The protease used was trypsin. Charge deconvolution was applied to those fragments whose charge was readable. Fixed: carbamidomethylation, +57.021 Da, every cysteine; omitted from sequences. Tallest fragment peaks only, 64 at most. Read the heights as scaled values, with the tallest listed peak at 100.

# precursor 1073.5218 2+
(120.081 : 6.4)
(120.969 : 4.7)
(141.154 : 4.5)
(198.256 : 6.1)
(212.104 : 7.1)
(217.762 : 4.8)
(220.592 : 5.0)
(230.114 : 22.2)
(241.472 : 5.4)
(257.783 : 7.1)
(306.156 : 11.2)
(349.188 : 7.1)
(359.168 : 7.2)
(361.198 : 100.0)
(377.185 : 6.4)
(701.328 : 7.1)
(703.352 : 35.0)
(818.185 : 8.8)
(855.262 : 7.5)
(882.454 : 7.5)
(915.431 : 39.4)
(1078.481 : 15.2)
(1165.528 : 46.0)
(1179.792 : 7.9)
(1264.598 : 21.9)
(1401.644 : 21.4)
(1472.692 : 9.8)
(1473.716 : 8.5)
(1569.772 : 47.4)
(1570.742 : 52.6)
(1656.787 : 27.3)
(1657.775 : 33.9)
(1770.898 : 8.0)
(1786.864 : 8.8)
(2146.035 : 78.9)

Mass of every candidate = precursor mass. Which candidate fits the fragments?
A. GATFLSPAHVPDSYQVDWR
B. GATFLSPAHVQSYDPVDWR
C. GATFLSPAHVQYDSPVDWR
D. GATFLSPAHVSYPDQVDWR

Answer: D (GATFLSPAHVSYPDQVDWR). b and y ions that find a matching peak: 12 for A, 11 for B, 11 for C and 14 for D.

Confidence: 99%
Assigned peaks:
361.198 y2+ +WR
703.352 y5+ +QVD
915.431 y7+ +PD
1078.481 y8+ +Y
1165.528 y9+ +S
1264.598 y10+ +V
1401.644 y11+ +H
701.328 y11++
1472.692 y12+ +A
1569.772 y13+ +P
1656.787 y14+ +S
230.114 b3+ +GAT
377.185 b4+ +F
882.454 b9+
212.104 b3-H2O+
359.168 b4-H2O+
349.188 a4+
2146.035 parent+
306.156 internal PAH
120.081 immonium F